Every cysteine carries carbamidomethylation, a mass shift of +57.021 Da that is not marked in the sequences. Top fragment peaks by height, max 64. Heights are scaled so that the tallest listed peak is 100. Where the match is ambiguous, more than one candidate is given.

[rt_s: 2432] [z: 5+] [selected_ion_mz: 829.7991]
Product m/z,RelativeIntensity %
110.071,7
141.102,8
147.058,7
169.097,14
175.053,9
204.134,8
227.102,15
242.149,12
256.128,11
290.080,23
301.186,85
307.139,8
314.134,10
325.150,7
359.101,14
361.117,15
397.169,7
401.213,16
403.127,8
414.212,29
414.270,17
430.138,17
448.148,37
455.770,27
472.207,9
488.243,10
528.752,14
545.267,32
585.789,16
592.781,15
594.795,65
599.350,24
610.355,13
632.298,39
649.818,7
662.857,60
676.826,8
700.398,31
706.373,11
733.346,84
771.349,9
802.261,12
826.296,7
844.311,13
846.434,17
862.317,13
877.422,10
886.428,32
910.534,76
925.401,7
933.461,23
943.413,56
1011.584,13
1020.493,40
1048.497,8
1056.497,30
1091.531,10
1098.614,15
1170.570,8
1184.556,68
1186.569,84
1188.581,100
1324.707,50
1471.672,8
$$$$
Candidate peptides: {"PMASLDGKGDSSWTLARLYHPDSTELQPASSLTSGSPER": "90%"}
Chemical formula: C177H278N50O63S
Calculated monoisotopic mass: 4143.9808 Da
Precursor mass error: -5.2 ppm
Bonds covered: 12 of 38
Protein: Leucine-rich repeats and immunoglobulin-like domains protein 1 (LRIG1, Q96JA1)
Measured neutral mass: 4143.959 Da
Residues whose order the peaks leave open: P1-R17, L18-Y19, H20-Q27, P37-R39
Annotation:
401.213 → y3
488.243 → y4
545.267 → y5
632.298 → y6
733.346 → y7
846.434 → y8
933.461 → y9
1020.493 → y10
1091.531 → y11
1188.581 → y12
594.795 → y12 2+
1048.497 → y20 2+
1186.569 → y22 2+
1170.570 → y12-H2O
585.789 → y12-H2O 2+
649.818 → y13-H2O 2+
256.128 → PAS internal
314.134 → SPE internal
414.212 → LYH internal
110.071 → H immonium

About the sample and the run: Organism: Homo sapiens. The proteins had been digested by trypsin. Ions fragmented via HCD.